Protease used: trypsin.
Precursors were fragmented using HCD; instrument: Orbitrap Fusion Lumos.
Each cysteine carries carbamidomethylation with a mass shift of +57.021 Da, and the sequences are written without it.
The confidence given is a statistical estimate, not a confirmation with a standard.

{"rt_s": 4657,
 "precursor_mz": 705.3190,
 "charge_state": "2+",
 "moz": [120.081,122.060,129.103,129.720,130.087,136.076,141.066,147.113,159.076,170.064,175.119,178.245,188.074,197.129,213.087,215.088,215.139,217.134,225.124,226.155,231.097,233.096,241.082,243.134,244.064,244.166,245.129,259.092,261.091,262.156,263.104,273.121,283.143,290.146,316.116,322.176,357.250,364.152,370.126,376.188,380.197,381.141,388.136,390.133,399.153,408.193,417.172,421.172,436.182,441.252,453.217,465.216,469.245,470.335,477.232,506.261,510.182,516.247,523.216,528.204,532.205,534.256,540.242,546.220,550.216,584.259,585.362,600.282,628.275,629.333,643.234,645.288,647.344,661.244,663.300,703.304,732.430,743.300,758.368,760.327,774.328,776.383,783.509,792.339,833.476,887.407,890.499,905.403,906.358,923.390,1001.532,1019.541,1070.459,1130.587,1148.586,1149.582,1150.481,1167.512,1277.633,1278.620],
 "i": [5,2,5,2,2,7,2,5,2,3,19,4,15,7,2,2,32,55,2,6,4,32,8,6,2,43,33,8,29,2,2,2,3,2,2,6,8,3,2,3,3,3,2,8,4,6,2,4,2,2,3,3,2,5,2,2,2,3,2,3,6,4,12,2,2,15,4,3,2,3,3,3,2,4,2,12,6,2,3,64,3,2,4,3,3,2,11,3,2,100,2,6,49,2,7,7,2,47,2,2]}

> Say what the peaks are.
175.12 y1 +R, 290.15 y2 +D, 540.24 y4 +SY, 703.30 y5 +Y, 760.33 y6 +G, 923.39 y7 +Y, 1070.46 y8 +F, 1167.51 y9 +P, 584.26 y9++, 243.13 b2 +EL, 273.12 y2-NH3, 436.18 y3-NH3, 523.22 y4-NH3, 743.30 y6-NH3, 906.36 y7-NH3, 1150.48 y9-NH3, 225.12 b2-H2O, 322.18 b3-H2O, 469.25 b4-H2O, 215.14 a2, 217.13 int PF-CO, 245.13 int PF, 408.19 int PFY, 465.22 int PFYG, 628.28 int PFYGY, 120.08 immonium F, 136.08 immonium Y

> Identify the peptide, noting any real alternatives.
ELPFYGYSYDR
ID confidence: 90%
Other candidates: none
Another precursor seems to contribute: MEEEGTFDLLPK (2+), giving 147.11 y1, 244.17 y2, 261.09 b2, 357.25 y3, 390.13 b3, 470.34 y4, 585.36 y5, 732.43 y6, 833.48 y7, 890.50 y8, 1019.54 y9, 1148.59 y10, 1277.63 y11